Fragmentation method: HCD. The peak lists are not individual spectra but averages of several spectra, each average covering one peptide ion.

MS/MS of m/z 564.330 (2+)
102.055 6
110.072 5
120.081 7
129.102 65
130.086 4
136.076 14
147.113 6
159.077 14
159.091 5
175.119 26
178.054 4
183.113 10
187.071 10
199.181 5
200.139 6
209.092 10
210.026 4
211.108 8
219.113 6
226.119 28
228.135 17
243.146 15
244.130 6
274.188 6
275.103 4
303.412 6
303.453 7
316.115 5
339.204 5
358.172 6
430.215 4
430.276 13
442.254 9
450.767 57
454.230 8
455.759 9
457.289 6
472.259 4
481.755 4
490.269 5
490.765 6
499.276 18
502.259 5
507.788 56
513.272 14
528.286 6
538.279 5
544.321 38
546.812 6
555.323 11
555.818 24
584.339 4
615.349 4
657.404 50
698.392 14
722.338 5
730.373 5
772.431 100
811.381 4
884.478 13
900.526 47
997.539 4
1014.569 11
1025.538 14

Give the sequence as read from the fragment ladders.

For precursor m/z 564.330 and charge 2+: neutral mass 1126.645 Da.

y ladder, starting at 19.018 for water plus a proton, read from the C-terminus:
y1 175.119: +156.101 = R
y2 274.188: +99.069 = V
y? 430.276: +156.088 = possibly R, or G + V
y? 544.321: +114.045 = N
y? 657.404: +113.083 = L/I
y? 772.431: +115.027 = D
y? 900.526: +128.095 = K
y? 1014.569: +114.043 = N
Last y ion to whole peptide (MH+): 113.08 = L/I

b ladder (N-terminus first), start = proton (1.007):
b2 228.135: +227.128 = possibly A + R, or L/I + N, or Q + V
b? 584.339: +356.204 = residues not identified by this step

These singly charged ions give only part of the sequence: LNKDLN[156.088]VR. L stands for leucine or isoleucine, which have the same mass.

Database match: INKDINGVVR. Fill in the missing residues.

- GV: calculated 156.090, observed 156.088
Whole peptide: calculated 1126.646 Da, measured 1126.645.

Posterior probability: 99%
Peak annotations: y1 175.119, a2 200.139, b2-NH3 211.108, b2 228.135, int. NK 243.146, int. KD 244.130, y2 274.188, b3-NH3 339.204, int. NKD 358.172, y4 430.276, y8-NH3 2+ 442.254, y8 2+ 450.767, b4-NH3 454.230, y9-NH3 2+ 499.276, y9 2+ 507.788, y5 544.321, p-H2O 2+ 555.323, p-NH3 2+ 555.818, b5 584.339, y6 657.404, y7 772.431, y8 900.526, y9-NH3 997.539, y9 1014.569